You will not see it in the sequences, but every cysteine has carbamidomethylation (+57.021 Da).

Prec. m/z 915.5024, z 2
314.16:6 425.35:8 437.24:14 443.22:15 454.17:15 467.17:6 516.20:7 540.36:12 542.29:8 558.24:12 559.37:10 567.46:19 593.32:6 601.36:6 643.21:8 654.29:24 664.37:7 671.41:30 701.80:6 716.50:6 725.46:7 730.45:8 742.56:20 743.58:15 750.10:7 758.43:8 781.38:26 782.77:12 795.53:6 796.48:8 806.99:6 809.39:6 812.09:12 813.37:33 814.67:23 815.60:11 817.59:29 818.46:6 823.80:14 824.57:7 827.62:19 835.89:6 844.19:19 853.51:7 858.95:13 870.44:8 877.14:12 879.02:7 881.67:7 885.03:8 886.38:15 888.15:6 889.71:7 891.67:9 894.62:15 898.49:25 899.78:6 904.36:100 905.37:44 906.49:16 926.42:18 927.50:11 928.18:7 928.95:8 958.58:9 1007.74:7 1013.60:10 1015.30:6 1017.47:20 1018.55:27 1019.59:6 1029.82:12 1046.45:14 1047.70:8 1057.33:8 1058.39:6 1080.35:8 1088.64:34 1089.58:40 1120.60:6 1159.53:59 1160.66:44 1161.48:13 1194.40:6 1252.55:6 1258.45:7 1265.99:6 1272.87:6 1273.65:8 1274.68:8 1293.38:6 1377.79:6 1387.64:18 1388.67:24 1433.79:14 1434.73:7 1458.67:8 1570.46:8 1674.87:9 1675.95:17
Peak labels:
454.17: y4+
567.46: y5+ +I
730.45: y6+ +Y
817.59: y7+ +S
904.36: y8+ +S
1017.47: y9+ +I
1088.64: y10+ +A
1159.53: y11+ +A
1387.64: y13+ +DI
758.43: y14++ +K
858.95: y16++ +SN
443.22: b4+
558.24: b5+ +D
671.41: b6+ +I
742.56: b7+ +A
813.37: b8+ +A
926.42: b9+ +I
1013.60: b10+ +S
781.38: b15++
1674.87: b16+ +L
437.24: y4-NH3+
886.38: y8-H2O+
425.35: b4-H2O+
540.36: b5-H2O+
654.29: b6-NH3+
725.46: b7-NH3+
795.53: b8-H2O+
796.48: b8-NH3+
643.21: a6+
898.49: a9+
818.46: y7+ M+1
905.37: y8+ M+1
927.50: b9+ M+1
1160.66: y11+ M+1
Putative IDs:
- LSNKDIAAISSYIQGLH, high
Chemical formula: C81H132N22O26 | Theoretical neutral mass: 1828.9683 Da | Matched intensity: 53% | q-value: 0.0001 | Observed mass: 1828.990 Da | Stretches of unproven order: S2-N3, Q14-G15

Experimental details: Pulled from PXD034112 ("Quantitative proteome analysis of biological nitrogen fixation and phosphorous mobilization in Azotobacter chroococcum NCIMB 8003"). Experimental condition: organism: Azotobacter chroococcum; strain: NCIMB 8003; material: cells. Protease: trypsin. Spectra from Orbitrap Fusion, fragmentation method CID. Fragment m/z values are accurate only to about 0.5.